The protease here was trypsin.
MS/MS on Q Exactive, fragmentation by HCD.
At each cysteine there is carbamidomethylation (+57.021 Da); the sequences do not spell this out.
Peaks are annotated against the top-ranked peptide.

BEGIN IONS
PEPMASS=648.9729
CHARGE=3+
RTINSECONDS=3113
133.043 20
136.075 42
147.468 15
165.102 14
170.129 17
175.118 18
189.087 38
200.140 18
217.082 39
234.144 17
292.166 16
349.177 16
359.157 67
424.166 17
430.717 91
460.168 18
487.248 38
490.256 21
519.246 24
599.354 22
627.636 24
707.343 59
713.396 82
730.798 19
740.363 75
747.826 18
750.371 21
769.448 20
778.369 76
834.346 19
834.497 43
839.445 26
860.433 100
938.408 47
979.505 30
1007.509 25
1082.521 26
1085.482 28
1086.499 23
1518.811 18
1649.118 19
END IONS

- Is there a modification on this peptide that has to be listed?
  Yes. Modification list: oxidation on M7.

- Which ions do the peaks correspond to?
  359.157 [y4]; 487.248 [y5]; 707.343 [y7]; 778.369 [y8]; 938.408 [y9]; 1085.482 [y10]; 599.354 [b5]; 713.396 [b6]; 860.433 [b7]; 430.717 [b7^2]; 1007.509 [b8]; 979.505 [a8]; 627.636 [prec-CH4SO^3]; 189.087 [int. TD-CO]; 217.082 [int. TD]; 292.166 [int. YK]; 133.043 [imm. C(cam)]; 136.075 [imm. Y]

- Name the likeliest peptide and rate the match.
  IRITDNM(+15.99)FCAGYKPGEG
Assignment confidence: confident

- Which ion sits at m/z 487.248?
  The peak at m/z 487.248 comes from y5, that is, the last 5 residues (KPGEG), charge 1+.

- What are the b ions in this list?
  b5, b6, b7 and b8.